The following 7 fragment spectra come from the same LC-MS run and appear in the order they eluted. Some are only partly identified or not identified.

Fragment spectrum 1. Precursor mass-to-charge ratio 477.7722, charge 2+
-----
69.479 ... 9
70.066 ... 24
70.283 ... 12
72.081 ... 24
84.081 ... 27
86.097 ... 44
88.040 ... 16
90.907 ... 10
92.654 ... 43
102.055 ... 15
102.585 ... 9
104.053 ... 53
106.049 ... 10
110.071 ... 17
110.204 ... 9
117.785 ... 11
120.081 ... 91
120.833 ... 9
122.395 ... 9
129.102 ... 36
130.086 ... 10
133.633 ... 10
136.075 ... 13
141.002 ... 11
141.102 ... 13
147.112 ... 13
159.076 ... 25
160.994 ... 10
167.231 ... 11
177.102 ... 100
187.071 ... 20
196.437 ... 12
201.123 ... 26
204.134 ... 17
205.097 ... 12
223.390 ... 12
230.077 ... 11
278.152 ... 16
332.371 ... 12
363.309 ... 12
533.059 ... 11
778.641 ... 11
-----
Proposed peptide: no reliable match

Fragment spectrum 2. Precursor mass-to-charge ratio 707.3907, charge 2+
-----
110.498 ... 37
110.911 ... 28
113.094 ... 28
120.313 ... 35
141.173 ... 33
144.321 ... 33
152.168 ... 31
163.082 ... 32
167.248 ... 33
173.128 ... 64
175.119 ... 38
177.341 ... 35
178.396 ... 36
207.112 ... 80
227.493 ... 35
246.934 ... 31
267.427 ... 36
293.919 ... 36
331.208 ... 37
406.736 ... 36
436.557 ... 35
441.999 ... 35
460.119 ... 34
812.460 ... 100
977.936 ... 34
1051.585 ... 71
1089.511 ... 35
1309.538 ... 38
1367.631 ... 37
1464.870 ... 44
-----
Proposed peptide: none found

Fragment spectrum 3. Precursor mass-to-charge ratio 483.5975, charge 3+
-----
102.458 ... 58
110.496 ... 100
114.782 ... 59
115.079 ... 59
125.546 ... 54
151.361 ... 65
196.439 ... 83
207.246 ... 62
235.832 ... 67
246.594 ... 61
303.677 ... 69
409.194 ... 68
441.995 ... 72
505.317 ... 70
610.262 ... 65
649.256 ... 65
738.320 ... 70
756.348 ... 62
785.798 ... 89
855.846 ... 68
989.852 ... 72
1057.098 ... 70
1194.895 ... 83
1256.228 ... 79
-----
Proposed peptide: unassigned

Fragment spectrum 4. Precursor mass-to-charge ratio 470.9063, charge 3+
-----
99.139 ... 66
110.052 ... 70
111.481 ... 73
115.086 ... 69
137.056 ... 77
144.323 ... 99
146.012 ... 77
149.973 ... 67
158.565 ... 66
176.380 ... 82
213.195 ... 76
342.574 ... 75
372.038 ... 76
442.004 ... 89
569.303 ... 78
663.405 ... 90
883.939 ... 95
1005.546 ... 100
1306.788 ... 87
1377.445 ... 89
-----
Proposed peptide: unassigned

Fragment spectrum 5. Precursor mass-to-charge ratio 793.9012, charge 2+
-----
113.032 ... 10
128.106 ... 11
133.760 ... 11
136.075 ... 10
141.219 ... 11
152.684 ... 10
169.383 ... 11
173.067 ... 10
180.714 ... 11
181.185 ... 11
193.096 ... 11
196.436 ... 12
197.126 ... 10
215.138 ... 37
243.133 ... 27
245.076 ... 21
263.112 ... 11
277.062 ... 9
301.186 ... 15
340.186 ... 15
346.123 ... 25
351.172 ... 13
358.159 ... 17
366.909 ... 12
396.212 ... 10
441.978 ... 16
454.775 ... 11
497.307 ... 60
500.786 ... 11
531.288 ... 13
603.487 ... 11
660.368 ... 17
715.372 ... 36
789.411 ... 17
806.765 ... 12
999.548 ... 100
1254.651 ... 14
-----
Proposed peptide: LEANC[+57.0215]RHFDRIR [40%]
Fragment assignments:
-----
113.032 ... 10 [?]
128.106 ... 11 [?]
133.760 ... 11 [?]
136.075 ... 10 [?]
141.219 ... 11 [?]
152.684 ... 10 [?]
169.383 ... 11 [?]
173.067 ... 10 [?]
180.714 ... 11 [?]
181.185 ... 11 [?]
193.096 ... 11 [?]
196.436 ... 12 [?]
197.126 ... 10 [?]
215.138 ... 37 [a2]
243.133 ... 27 [b2]
245.076 ... 21 [?]
263.112 ... 11 [?]
277.062 ... 9 [?]
301.186 ... 15 [?]
340.186 ... 15 [?]
346.123 ... 25 [?]
351.172 ... 13 [?]
358.159 ... 17 [?]
366.909 ... 12 [?]
396.212 ... 10 [?]
441.978 ... 16 [?]
454.775 ... 11 [?]
497.307 ... 60 [?]
500.786 ... 11 [?]
531.288 ... 13 [?]
603.487 ... 11 [?]
660.368 ... 17 [?]
715.372 ... 36 [?]
789.411 ... 17 [?]
806.765 ... 12 [?]
999.548 ... 100 [y7]
1254.651 ... 14 [?]
-----

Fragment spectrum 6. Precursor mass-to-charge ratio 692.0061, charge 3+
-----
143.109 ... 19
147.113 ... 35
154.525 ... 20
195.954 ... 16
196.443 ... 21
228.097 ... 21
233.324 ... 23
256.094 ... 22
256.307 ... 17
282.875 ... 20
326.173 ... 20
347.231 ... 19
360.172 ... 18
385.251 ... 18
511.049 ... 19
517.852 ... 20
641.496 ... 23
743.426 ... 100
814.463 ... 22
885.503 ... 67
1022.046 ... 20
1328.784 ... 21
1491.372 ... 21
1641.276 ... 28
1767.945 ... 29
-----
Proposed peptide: unknown

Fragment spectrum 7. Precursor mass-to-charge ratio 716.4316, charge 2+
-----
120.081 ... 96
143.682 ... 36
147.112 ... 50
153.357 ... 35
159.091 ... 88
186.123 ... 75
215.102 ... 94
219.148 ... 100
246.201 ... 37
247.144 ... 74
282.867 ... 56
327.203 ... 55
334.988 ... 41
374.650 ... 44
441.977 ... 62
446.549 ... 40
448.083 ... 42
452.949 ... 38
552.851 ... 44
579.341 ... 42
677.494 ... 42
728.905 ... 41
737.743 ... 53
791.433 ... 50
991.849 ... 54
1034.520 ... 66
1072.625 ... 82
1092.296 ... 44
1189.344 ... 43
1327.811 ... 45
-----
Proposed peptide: not identified

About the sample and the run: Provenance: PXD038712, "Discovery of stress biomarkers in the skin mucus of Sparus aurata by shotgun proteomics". Source species: Sparus aurata. Sample conditions: material: skin mucus; treatment: hypoxia. Protease: trypsin. Tandem mass spectra were obtained on Q Exactive.